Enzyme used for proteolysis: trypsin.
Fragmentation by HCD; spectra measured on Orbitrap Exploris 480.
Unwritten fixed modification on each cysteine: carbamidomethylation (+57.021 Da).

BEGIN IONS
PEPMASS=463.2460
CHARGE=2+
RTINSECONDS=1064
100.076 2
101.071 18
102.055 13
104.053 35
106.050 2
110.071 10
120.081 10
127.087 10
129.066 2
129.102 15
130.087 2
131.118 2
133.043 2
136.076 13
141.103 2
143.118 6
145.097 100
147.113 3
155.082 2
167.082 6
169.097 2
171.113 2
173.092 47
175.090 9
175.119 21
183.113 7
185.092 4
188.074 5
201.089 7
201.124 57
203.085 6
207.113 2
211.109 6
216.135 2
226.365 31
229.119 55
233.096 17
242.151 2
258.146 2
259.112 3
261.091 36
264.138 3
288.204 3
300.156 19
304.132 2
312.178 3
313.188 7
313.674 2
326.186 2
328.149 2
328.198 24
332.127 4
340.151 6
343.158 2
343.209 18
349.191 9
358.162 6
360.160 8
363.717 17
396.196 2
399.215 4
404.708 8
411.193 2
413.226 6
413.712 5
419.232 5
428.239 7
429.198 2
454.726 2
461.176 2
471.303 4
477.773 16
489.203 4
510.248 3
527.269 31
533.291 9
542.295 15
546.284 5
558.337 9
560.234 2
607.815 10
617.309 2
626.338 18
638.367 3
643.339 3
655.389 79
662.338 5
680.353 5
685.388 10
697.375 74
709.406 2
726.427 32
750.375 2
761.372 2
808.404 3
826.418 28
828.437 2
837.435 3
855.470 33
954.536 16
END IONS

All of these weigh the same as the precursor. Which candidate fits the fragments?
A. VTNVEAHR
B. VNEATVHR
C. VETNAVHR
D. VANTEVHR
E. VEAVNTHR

Chosen: E (VEAVNTHR). b and y ions that find a matching peak: 5 for A, 5 for B, 7 for C, 5 for D and 13 for E.

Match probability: 99%
Interpreted peaks: 175.119 -> y1 | 312.178 -> y2 | 413.226 -> y3 | 527.269 -> y4 | 264.138 -> y4^2 | 626.338 -> y5 | 313.674 -> y5^2 | 697.375 -> y6 | 349.191 -> y6^2 | 826.418 -> y7 | 413.712 -> y7^2 | 229.119 -> b2 | 300.156 -> b3 | 396.196 -> y3-NH3 | 510.248 -> y4-NH3 | 680.353 -> y6-NH3 | 808.404 -> y7-H2O | 404.708 -> y7-H2O^2 | 211.109 -> b2-H2O | 201.124 -> a2 | 102.055 -> imm(E) | 110.071 -> imm(H)